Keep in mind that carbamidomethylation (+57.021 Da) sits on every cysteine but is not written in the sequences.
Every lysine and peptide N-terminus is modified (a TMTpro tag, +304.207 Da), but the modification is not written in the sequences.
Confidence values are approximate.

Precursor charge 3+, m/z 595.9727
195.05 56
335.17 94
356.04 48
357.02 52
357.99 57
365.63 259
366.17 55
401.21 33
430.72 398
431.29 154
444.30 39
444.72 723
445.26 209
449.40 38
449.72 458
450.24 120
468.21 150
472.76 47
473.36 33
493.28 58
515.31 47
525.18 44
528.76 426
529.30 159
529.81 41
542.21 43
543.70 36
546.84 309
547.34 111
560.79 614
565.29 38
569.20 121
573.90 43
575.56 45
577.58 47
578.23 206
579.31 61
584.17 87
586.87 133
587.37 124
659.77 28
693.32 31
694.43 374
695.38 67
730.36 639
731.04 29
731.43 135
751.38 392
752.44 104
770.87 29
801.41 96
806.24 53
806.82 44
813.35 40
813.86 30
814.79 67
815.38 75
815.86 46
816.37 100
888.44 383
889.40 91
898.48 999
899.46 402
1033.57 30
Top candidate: YPEGHPAPQCVAR
Probability: 0.99
Modified residues: only the fixed ones; Elemental formula: C72[13C]7H121N21[15N]2O22S; Calculated mass: 1784.8953 Da; Intensity explained: 60%; Bond coverage: 8 of 12; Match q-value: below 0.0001; Source protein: PAS domain-containing protein (KY5_3563, A0A291QA57); Residues: 361-373; Species: Streptomyces formicae
Marked peaks: y6 730.36, y6++ 365.63, y7 801.41, y7++ 401.21, y8 898.48, y8++ 449.72, y10++ 546.84, y12++ 659.77, b1 468.21, b2 565.29, b3 694.43, b4 751.38, b5 888.44, b5++ 444.72, b6++ 493.28, b7++ 528.76, b11++ 770.87, b3 13C 695.38, b4 13C 752.44, b5 13C 889.40, y8 13C 899.46

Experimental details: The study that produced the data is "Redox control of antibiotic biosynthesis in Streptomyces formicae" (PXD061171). The analysed material came from Streptomyces formicae. Sample details: material: whole-cell biomass; medium: SFM agar; time: 5 days growth. Enzyme used for proteolysis: trypsin. The mass spectrometer used was Orbitrap Eclipse, with CID as the fragmentation method. Fragments were measured at unit resolution, so match them within 0.5 m/z.